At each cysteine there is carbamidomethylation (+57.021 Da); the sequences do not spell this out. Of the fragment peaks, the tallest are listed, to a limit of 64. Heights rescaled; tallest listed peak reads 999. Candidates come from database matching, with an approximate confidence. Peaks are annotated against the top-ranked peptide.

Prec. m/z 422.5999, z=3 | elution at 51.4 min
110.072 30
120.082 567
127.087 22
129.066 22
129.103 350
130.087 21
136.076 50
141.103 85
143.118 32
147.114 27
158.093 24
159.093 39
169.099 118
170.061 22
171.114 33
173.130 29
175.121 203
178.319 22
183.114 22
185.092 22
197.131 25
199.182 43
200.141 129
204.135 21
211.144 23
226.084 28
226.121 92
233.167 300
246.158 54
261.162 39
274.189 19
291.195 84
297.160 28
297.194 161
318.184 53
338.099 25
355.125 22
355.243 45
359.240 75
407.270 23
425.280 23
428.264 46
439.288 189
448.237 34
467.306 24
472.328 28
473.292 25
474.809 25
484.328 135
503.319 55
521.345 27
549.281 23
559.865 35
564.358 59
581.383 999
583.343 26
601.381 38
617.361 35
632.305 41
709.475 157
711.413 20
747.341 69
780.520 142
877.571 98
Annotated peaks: 175.121 y1; 274.189 y2; 484.328 y4; 581.383 y5; 291.195 y5 2+; 709.475 y6; 355.243 y6 2+; 780.520 y7; 877.571 y8; 439.288 y8 2+; 474.809 y9 2+; 503.319 y10 2+; 559.865 y11 2+; 261.162 b2; 318.184 b3; 158.093 y1-NH3; 467.306 y4-NH3; 564.358 y5-NH3; 233.167 a2; 129.066 internal GA; 141.103 internal AP-CO; 143.118 internal LG-CO; 169.099 internal AP; 171.114 internal LG; 200.141 internal AK; 211.144 internal PL; 226.121 internal GAP; 297.160 internal GAPA; 297.194 internal PAK; 407.270 internal PPLV; 120.082 F immonium
Likeliest peptide: FLGAPAKPPLVR (prob. 0.99)
Modifications: none; Precursor mass error: +9.7 ppm; Bond coverage: 10 of 11; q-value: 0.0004; Protein: Signal transducer and activator of transcription 6 (STAT6, P42226); Protein's organism: Homo sapiens; Neutral mass: 1264.778 Da; Order not fixed by the main ion series: P9-L10

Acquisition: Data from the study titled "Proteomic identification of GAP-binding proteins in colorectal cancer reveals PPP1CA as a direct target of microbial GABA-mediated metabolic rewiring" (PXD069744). The sample material stems from Homo sapiens. Protease: trypsin. Fragmentation by HCD; spectra measured on Orbitrap Fusion Lumos.